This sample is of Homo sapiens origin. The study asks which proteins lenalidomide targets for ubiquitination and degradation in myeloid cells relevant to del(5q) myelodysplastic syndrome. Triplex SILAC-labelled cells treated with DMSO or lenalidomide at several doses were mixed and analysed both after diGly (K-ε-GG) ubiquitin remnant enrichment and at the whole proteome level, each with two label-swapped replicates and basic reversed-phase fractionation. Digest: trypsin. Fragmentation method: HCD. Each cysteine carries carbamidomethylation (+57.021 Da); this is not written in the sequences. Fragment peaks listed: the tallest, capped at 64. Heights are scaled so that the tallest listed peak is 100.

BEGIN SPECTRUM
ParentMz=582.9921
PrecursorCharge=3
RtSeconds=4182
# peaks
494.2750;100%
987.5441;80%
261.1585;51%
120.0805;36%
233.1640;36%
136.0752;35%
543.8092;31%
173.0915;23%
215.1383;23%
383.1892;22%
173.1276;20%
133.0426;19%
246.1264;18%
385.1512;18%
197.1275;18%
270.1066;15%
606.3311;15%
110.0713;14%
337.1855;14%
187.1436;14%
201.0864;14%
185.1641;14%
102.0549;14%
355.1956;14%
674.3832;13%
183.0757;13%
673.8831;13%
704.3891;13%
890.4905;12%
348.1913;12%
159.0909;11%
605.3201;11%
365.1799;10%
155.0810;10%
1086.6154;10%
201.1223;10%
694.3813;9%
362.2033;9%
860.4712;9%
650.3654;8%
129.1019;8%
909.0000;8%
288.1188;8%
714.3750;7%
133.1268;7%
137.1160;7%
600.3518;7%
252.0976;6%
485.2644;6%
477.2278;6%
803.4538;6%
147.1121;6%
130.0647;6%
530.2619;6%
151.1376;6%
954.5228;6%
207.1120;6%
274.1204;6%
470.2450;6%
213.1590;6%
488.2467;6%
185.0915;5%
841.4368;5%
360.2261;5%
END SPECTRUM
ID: EASLFIVPSVVKDNTK [99%]
PTMs: none
Molecular formula: C79H131N19O25
Share of listed intensity explained: 67%
Bonds covered: 13 of 15
Source protein: Krev interaction trapped protein 1 (KRIT1, O00522)
Taxon: Homo sapiens
Marked peaks:
* 147.1121 = y1
* 362.2033 = y3
* 477.2278 = y4
* 605.3201 = y5
* 704.3891 = y6
* 803.4538 = y7
* 890.4905 = y8
* 987.5441 = y9
* 494.2750 = y9^2
* 1086.6154 = y10
* 543.8092 = y10^2
* 600.3518 = y11^2
* 673.8831 = y12^2
* 201.0864 = b2
* 288.1188 = b3
* 129.1019 = y1-H2O
* 485.2644 = y9-H2O^2
* 183.0757 = b2-H2O
* 270.1066 = b3-H2O
* 383.1892 = b4-H2O
* 530.2619 = b5-H2O
* 102.0549 = a1
* 173.0915 = a2
* 173.1276 = internal-SL-CO
* 185.0915 = internal-PS
* 185.1641 = internal-IV-CO
* 197.1275 = internal-VP
* 201.1223 = internal-SL
* 213.1590 = internal-IV
* 233.1640 = internal-LF-CO
* 261.1585 = internal-LF
* 348.1913 = internal-SLF
* 360.2261 = internal-FIV
* 120.0805 = imm(F)
* 674.3832 = y12^2 iso1